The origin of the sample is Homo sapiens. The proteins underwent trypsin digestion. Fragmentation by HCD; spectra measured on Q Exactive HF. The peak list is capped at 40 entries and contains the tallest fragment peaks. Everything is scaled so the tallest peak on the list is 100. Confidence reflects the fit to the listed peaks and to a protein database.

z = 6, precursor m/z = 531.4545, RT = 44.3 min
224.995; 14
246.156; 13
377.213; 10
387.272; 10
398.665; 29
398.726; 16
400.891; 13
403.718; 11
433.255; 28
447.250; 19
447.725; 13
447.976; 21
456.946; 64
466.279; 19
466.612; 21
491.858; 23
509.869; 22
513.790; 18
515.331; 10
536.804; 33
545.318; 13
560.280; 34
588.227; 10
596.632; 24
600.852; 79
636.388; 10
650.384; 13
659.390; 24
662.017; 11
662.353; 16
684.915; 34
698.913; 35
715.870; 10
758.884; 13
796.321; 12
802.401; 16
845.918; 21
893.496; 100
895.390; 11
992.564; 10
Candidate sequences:
1) RPVRPHTVEKPVPSSSGGDAHVPHGSQVIR (near certain, 99%)
Theoretical neutral mass: 3182.6810 Da
Bond coverage: 15 of 29
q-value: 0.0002
Protein match: Presequence protease, mitochondrial (PITRM1, Q5JRX3)
Location: 811-840
Residues whose order the peaks leave open: R1-E9, S16-D19, G25-S26, V28-R30
What each peak is:
mz,ion
377.21,y10+++
387.27,y3
398.73,y7++
400.89,y11+++
433.26,b11+++
447.25,y8++
466.28,b12+++
466.61,b12+++ isotope
515.33,y4
536.80,b9++
596.63,y18+++
600.85,b10++
659.39,y6
662.02,b19+++
662.35,b19+++ isotope
698.91,b12++
758.88,y15++
802.40,y16++
845.92,y17++
893.50,y8
992.56,y9